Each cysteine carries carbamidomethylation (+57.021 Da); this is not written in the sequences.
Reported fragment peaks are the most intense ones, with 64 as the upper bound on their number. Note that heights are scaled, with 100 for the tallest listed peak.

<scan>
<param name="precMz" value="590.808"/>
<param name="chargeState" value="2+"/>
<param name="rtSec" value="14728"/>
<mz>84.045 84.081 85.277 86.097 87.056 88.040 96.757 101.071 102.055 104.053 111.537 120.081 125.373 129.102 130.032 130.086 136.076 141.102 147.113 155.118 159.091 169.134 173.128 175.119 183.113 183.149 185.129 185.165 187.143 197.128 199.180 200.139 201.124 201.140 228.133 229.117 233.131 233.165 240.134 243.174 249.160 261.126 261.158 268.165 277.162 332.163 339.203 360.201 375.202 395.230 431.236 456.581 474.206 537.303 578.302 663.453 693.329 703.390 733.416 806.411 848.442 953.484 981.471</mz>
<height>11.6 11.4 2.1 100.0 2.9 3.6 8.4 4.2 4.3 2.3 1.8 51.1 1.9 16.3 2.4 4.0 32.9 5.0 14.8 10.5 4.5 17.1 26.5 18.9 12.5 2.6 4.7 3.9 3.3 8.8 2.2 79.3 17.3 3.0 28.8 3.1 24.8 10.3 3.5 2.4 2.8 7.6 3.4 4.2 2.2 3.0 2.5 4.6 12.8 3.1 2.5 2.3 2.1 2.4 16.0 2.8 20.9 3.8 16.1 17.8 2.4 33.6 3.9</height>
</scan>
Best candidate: NIFLDFAGQR
Confidence in the match: firm, 99%
Modifications: none
Theoretical neutral mass: 1179.6037 Da
Backbone bonds with an ion: 7 of 9
Source protein: RRM domain-containing protein (TRIADDRAFT_57615, B3RZY1)
Neutral mass: 1179.601 Da
Order taken from the database: N1-I2, G8-Q9
Peaks accounted for:
84.045 imm(Q-NH3)
86.097 imm(L/I)
87.056 a1
88.040 imm(D)
101.071 imm(Q)
120.081 imm(F)
175.119 y1
200.139 a2
201.124 LD-CO internal
228.133 b2
229.117 LD internal
233.165 IF-CO internal
261.158 IF internal
360.201 y3
375.202 b3
431.236 y4
578.302 y5
693.329 y6
806.411 y7
953.484 y8

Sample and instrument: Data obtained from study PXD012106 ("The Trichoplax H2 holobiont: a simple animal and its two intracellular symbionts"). This one is from Trichoplax sp. H2. The sample: material: whole animals. The peptides result from digestion with trypsin. Instrument: Q Exactive (fragmentation by HCD).